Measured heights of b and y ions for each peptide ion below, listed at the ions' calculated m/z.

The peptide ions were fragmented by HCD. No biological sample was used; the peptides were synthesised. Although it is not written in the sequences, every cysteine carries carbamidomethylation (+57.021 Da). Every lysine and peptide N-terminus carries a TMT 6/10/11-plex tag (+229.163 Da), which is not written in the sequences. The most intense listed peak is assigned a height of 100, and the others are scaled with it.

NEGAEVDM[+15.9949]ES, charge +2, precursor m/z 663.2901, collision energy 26
106.0499 1 y1+
235.0925 11 y2+
344.2131 4 b1+
382.1279 15 y3+
473.2557 6 b2+
497.1548 18 y4+
530.2772 5 b3+
596.2232 6 y5+
601.3143 28 b4+
725.2658 2 y6+
730.3569 77 b5+
829.4253 100 b6+
944.4523 63 b7+
1091.4877 31 b8+

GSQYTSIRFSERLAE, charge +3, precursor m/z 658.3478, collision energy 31
148.0604 64 y1+
219.0975 63 y2+
287.1917 7 b1+
488.2827 63 y4+
502.2823 79 b3+
504.2671 11 y8++
560.8091 20 y9++
561.8089 100 b8++
604.3251 20 y10++
617.3253 12 y5+
654.8489 12 y11++
665.3456 71 b4+
678.8591 18 b10++
704.3574 48 y6+
743.3804 71 b11++
766.3933 32 b5+
800.4099 25 y13++
851.4258 75 y7+
853.4253 46 b6+
966.5094 9 b7+

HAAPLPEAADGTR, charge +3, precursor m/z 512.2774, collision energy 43
175.1190 18 y1+
184.1182 6 b1++
219.6367 18 b2++
255.1553 13 b3++
276.1666 2 y2+
303.6817 2 b4++
333.1881 64 y3+
367.2291 58 b1+
408.6960 2 y8++
438.2662 65 b2+
448.2150 8 y4+
509.3033 100 b3+
519.2521 7 y5+
590.2892 25 y6+
606.3561 4 b4+
719.3318 16 y7+
719.4402 4 b5+
816.3846 20 y8+

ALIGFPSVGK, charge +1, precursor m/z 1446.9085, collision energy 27
301.2073 3 b1+
376.2757 8 y1+
414.2914 8 b2+
433.2972 20 y2+
527.3754 22 b3+
532.3656 6 y3+
584.3969 10 b4+
716.4504 100 y5+
731.4653 55 b5+
828.5181 3 b6+
863.5188 14 y6+
915.5501 10 b7+
920.5403 43 y7+
1014.6185 38 b8+
1033.6244 14 y8+
1071.6400 10 b9+
1146.7084 15 y9+

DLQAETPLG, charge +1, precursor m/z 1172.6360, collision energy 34
189.1234 2 y2+
286.1761 13 y3+
345.1971 65 b1+
387.2238 5 y4+
458.2812 48 b2+
586.3398 100 b3+
657.3769 56 b4+
786.4195 96 b5+
887.4672 43 b6+
984.5200 2 b7+
1097.6040 3 b8+